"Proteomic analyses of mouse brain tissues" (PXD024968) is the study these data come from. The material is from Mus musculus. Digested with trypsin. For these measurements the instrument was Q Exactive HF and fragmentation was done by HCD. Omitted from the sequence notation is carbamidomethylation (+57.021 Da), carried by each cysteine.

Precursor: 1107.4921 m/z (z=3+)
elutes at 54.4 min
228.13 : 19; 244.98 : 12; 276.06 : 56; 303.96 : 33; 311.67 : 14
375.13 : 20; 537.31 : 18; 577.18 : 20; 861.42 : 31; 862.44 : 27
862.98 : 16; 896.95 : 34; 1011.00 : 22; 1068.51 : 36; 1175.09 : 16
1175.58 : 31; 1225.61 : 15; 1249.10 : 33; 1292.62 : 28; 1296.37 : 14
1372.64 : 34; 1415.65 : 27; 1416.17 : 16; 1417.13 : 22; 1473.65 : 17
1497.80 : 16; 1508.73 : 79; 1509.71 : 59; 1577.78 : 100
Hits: {"DVCDSCSFNVDVEAPRQDSSGQSLESFKR selected as M+1": "45%", "DVCDSCSFN(deam)VDVEAPRQDSSGQSLESFKR": "40%"}
Deamidation and a 13C precursor both add about 1 Da.
Protein match: Myosin-binding protein C, fast-type (Mybpc2, Q5XKE0); Location: 138-166
Assignments for the leading candidate: 375.13 b3 | 537.31 y4 | 577.18 b5 | 861.42 y15(2+) | 896.95 y16(2+) | 1011.00 y18(2+) | 1068.51 y19(2+) | 1225.61 y11 | 1415.65 y25(2+)